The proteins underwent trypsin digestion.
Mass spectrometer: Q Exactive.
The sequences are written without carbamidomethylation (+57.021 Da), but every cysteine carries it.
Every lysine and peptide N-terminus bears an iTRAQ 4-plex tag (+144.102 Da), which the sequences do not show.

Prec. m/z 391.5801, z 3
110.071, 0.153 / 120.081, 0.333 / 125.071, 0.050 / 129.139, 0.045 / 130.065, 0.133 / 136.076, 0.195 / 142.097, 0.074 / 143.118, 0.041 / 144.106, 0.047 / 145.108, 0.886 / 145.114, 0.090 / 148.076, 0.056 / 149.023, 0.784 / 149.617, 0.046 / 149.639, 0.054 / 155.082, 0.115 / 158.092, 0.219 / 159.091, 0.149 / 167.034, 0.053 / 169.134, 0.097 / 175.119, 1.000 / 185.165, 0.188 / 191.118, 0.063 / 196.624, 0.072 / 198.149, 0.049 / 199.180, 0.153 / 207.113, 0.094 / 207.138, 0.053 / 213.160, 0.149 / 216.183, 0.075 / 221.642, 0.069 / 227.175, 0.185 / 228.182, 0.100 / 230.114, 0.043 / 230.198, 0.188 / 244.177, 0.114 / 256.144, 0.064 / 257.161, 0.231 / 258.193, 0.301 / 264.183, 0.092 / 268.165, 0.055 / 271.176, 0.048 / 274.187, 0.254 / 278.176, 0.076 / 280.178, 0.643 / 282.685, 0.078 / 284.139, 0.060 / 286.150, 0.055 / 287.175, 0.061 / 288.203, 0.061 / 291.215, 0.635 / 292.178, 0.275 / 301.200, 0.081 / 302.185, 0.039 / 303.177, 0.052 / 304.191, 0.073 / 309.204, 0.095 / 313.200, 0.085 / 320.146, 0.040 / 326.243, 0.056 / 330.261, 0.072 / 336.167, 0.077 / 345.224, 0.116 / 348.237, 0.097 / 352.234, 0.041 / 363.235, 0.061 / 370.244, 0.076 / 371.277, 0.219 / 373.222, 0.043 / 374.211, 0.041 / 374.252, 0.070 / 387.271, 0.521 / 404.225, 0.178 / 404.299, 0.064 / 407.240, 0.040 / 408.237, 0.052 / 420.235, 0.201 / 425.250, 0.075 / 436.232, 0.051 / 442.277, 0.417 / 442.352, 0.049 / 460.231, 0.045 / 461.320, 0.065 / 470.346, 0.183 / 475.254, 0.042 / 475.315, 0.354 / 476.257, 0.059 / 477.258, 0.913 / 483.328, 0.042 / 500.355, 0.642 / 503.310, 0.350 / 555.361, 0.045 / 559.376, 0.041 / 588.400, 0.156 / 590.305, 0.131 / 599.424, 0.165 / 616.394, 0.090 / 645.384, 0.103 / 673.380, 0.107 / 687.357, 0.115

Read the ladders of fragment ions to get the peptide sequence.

Since the precursor at m/z 391.5801 has charge 3+, its neutral mass is 1171.718 Da.

y ladder as read from the C-terminus, with water plus a proton (19.018) as the base:
y1 175.119: +156.101 = R
y2 274.187: +99.068 = V
y3 387.271: +113.084 = L/I
y4 500.355: +113.084 = L/I
y5 599.424: +99.069 = V
Subtract the last y ion from the whole peptide (MH+): 573.30 = an unresolved gap

Reading from the N-terminal end, the b series starts at a proton (1.007):
b1 292.178: +291.171 = F with the terminal +144.10
b2 420.235: +128.057 = Q
b3 477.258: +57.023 = G
b5 673.380: +196.122 = a mass that would fit P + V

Joining the ladders at b 477.258 and y 599.424: 97.05 = P

So the match is FQGPVLLVR, and its mass works out to 1171.720 Da. The ladders do not distinguish L from I.

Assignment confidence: very strong, 99%
Peak assignments: 175.12: y(1) | 274.19: y(2) | 387.27: y(3) | 500.36: y(4) | 599.42: y(5) | 292.18: b(1) | 420.24: b(2) | 477.26: b(3) | 673.38: b(5) | 158.09: y(1)-NH3 | 257.16: y(2)-NH3 | 370.24: y(3)-NH3 | 483.33: y(4)-NH3 | 460.23: b(3)-NH3 | 264.18: a(1) | 645.38: a(5) | 326.24: int(VLL) | 120.08: immonium F | 145.11: intact tag